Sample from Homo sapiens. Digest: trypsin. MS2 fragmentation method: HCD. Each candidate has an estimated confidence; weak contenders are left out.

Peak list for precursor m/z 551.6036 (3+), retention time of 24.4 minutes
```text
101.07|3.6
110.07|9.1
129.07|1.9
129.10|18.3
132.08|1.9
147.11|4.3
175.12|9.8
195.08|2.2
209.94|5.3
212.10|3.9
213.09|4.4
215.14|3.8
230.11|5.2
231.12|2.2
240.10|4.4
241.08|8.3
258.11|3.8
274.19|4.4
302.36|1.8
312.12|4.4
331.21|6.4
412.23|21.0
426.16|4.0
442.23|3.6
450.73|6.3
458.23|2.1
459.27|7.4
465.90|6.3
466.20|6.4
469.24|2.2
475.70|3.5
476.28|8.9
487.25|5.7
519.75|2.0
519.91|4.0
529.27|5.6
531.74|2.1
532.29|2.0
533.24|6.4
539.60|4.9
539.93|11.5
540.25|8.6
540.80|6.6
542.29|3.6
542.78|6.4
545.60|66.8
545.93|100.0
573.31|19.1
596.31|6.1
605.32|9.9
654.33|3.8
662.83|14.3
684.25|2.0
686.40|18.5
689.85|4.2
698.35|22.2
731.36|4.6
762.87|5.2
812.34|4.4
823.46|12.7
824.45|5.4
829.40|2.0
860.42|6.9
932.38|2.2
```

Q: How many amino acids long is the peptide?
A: It has 14 residues.

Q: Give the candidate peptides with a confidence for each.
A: QEADEEKHLNQGVR 99%

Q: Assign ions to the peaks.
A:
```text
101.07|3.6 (a1)
110.07|9.1 (Imm-H)
129.07|1.9 (unassigned)
129.10|18.3 (unassigned)
132.08|1.9 (unassigned)
147.11|4.3 (unassigned)
175.12|9.8 (y1)
195.08|2.2 (unassigned)
209.94|5.3 (unassigned)
212.10|3.9 (unassigned)
213.09|4.4 (unassigned)
215.14|3.8 (unassigned)
230.11|5.2 (a2)
231.12|2.2 (unassigned)
240.10|4.4 (b2-H2O)
241.08|8.3 (b2-NH3)
258.11|3.8 (b2)
274.19|4.4 (y2)
302.36|1.8 (unassigned)
312.12|4.4 (b3-NH3)
331.21|6.4 (y3)
412.23|21.0 (y7²⁺)
426.16|4.0 (b4-H2O)
442.23|3.6 (y11³⁺)
450.73|6.3 (unassigned)
458.23|2.1 (unassigned)
459.27|7.4 (y4)
465.90|6.3 (y12³⁺)
466.20|6.4 (unassigned)
469.24|2.2 (unassigned)
475.70|3.5 (b8-NH3²⁺)
476.28|8.9 (y8²⁺)
487.25|5.7 (unassigned)
519.75|2.0 (unassigned)
519.91|4.0 (unassigned)
529.27|5.6 (unassigned)
531.74|2.1 (b9-H2O²⁺)
532.29|2.0 (unassigned)
533.24|6.4 (unassigned)
539.60|4.9 (unassigned)
539.93|11.5 (unassigned)
540.25|8.6 (unassigned)
540.80|6.6 (y9²⁺)
542.29|3.6 (unassigned)
542.78|6.4 (unassigned)
545.60|66.8 (precursor-H2O³⁺)
545.93|100.0 (precursor-NH3³⁺)
573.31|19.1 (y5)
596.31|6.1 (y10-H2O²⁺)
605.32|9.9 (y10²⁺)
654.33|3.8 (unassigned)
662.83|14.3 (y11²⁺)
684.25|2.0 (b6-H2O)
686.40|18.5 (y6)
689.85|4.2 (y12-NH3²⁺)
698.35|22.2 (y12²⁺)
731.36|4.6 (unassigned)
762.87|5.2 (y13²⁺)
812.34|4.4 (b7-H2O)
823.46|12.7 (y7)
824.45|5.4 (unassigned)
829.40|2.0 (unassigned)
860.42|6.9 (unassigned)
932.38|2.2 (unassigned)
```